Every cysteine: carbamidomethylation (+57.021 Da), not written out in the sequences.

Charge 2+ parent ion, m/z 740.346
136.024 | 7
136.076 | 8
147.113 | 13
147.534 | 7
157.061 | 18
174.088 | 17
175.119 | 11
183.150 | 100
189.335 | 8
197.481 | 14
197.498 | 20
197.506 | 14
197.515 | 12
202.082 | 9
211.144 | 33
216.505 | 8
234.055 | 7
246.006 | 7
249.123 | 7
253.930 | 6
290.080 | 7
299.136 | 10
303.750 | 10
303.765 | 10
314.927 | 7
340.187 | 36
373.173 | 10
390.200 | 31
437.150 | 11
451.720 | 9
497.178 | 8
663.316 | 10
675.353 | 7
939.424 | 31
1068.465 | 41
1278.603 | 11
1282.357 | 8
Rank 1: NSPIEFECINEK
Reliability: very high
Modifications: only the fixed ones
Formula: C63H98N16O23S
Matched intensity: 39%
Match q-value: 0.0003
From protein: Copine-3 (CPNE3, A0A3Q2I5V1)
Location: 242-253
Neutral mass: 1478.677 Da
Stretches of unproven order: N1-S2, F6-E7, C8-I9, N10-E11
Peak assignments: y8+ at 1068.465, int(PIE) at 340.187, y3+ at 390.200, y7+ at 939.424, a2+ at 174.088, y1+ at 147.113, int(FEC) at 437.150, y10+ at 1278.603, y5+ at 663.316, b3+ at 299.136, y3-NH3+ at 373.173, b2+ at 202.082

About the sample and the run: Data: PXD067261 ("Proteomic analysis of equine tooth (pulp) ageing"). Sample origin: Equus caballus. Recorded for this sample: material: dental pulp of cheek tooth; extract: guanidine hydrochloride extract. The protease used was trypsin. Run on Q Exactive HF.